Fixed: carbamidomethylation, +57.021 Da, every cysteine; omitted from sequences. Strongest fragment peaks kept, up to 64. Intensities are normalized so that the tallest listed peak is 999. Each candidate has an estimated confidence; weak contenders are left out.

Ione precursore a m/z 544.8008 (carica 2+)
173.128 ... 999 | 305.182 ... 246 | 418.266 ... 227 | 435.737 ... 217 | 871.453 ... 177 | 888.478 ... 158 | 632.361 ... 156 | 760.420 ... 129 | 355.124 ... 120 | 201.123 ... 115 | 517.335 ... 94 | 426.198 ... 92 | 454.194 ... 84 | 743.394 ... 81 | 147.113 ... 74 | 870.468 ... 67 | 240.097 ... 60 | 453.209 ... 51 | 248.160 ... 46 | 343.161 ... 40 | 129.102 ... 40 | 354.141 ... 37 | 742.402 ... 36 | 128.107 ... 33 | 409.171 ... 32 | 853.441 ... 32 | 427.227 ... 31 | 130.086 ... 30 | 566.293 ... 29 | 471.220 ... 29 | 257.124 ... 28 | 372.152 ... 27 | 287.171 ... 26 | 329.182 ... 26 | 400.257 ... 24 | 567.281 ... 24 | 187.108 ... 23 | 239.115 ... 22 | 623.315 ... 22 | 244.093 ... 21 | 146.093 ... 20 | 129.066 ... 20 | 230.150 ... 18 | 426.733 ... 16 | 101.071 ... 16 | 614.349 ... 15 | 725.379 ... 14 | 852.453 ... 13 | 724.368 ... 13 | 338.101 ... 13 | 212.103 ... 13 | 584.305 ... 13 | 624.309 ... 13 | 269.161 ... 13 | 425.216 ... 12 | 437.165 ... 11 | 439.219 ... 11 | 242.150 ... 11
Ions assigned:
  147.113 y1
  248.160 y2
  305.182 y3
  418.266 y4
  517.335 y5
  632.361 y6
  760.420 y7
  888.478 y8
  201.123 b2
  329.182 b3
  129.102 y1-H2O
  130.086 y1-NH3
  230.150 y2-H2O
  287.171 y3-H2O
  400.257 y4-H2O
  614.349 y6-H2O
  742.402 y7-H2O
  743.394 y7-NH3
  870.468 y8-H2O
  871.453 y8-NH3
  435.737 y8-H2O++
  173.128 a2
  242.150 internal IQ
  244.093 internal QD
  257.124 internal QQ
  343.161 internal QDV
  372.152 internal QQD
  471.220 internal QQDV
  101.071 imm. Q
Call: SIQQDVLGTK - very strong
Modified residues: none
Cleavages seen: 8 of 9
Measured neutral mass: 1087.587 Da
Stretches of unproven order: S1-I2

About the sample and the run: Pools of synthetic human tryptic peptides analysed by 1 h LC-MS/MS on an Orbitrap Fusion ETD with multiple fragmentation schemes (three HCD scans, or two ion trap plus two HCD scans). Conditions of this sample: run type: standard. The fragmentation method was HCD. These are synthetic peptides, not a digest.